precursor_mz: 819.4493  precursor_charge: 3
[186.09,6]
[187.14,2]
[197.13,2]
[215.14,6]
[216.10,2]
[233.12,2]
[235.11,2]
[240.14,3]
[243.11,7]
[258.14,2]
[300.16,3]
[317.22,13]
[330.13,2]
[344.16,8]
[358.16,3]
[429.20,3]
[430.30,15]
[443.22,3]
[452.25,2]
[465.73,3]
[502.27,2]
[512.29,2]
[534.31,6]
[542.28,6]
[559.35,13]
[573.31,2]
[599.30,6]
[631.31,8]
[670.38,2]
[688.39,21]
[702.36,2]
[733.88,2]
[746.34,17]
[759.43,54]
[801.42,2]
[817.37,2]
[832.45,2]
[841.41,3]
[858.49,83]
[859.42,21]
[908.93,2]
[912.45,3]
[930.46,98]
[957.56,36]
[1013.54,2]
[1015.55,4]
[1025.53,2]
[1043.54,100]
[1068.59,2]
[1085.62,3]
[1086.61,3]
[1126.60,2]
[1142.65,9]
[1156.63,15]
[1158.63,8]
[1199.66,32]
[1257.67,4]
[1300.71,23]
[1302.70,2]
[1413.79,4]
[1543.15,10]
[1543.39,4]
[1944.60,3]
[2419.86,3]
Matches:
- KEMLEDIAILTGGQVVAEELGIK: 0.99
Modifications: none | Calculated monoisotopic mass: 2455.3244 Da | Precursor error: +0.7 ppm | Matched intensity: 90% | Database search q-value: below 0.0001 | Observed mass: 2455.326 Da | Order not fixed by the main ion series: K1-E2, M3-L4, G21-K23
Peaks accounted for: y3 at 317.22, y4 at 430.30, y5 at 559.35, y6 at 688.39, y7 at 759.43, y8 at 858.49, y9 at 957.56, y10 at 1085.62, y11 at 1142.65, y12 at 1199.66, y13 at 1300.71, y14 at 1413.79, b2 at 258.14, b4 at 502.27, b5 at 631.31, b6 at 746.34, b7 at 859.42, b8 at 930.46, b8 2+ at 465.73, b9 at 1043.54, b10 at 1156.63, b11 at 1257.67, y6-H2O at 670.38, y10-NH3 at 1068.59, y10-H2O 2+ at 534.31, b2-H2O at 240.14, b3-H2O 2+ at 186.09, b7-H2O at 841.41, b8-H2O at 912.45, b9-H2O at 1025.53, a9 at 1015.55, int. LT-CO at 187.14, int. LT-H2O at 197.13, int. LT at 215.14, int. TGG at 216.10, int. GGQ at 243.11, int. DIA at 300.16, int. AEE at 330.13, int. TGGQ at 344.16, int. LED at 358.16, int. EDIA at 429.20

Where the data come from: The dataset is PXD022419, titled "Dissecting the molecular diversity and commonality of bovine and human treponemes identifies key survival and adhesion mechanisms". Experimental condition: organism: Treponema phagedenis; material: cell pellet. Digestion protease: trypsin. The instrument was Q Exactive.